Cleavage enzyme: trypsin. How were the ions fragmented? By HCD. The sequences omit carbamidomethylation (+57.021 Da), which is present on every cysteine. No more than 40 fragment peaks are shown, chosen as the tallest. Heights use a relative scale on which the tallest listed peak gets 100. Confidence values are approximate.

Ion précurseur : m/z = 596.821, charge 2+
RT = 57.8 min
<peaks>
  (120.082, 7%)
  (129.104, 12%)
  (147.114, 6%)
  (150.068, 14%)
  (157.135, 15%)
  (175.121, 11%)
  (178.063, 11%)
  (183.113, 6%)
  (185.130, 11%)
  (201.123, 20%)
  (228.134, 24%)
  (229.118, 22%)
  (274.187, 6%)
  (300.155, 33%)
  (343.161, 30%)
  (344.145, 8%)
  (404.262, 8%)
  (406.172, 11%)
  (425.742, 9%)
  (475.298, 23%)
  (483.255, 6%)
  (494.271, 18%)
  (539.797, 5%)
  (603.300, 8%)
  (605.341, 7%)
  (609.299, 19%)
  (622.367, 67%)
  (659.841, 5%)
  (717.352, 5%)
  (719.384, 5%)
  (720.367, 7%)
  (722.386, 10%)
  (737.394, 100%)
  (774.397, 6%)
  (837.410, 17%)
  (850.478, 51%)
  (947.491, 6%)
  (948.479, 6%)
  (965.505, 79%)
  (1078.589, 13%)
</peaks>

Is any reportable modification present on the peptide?
Yes, the peptide is modified: carbamylation on the N-terminus.

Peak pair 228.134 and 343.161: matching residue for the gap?
gap=115.027; residue=aspartate (D); residue mass=115.027

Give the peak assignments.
{"147.11": "y1 +K", "404.26": "y3 +TR", "475.30": "y4 +A", "622.37": "y5 +F", "737.39": "y6 +D", "850.48": "y7 +I", "425.74": "y7(2+)", "965.51": "y8 +D", "483.26": "y8(2+)", "1078.59": "y9 +L", "539.80": "y9(2+)", "228.13": "b2 +[+43.0058]-AL", "343.16": "b3 +D", "129.10": "y1-H2O", "605.34": "y5-NH3", "719.38": "y6-H2O", "720.37": "y6-NH3", "947.49": "y8-H2O", "948.48": "y8-NH3", "201.12": "int. LD-CO", "229.12": "int. LD", "344.15": "int. DID", "120.08": "immonium F"}

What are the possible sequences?
- [+43.0058]-ALDIDFATRK [very high]

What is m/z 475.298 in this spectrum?
m/z 475.298 = y4; the last 4 residues (ATRK), charge 1+.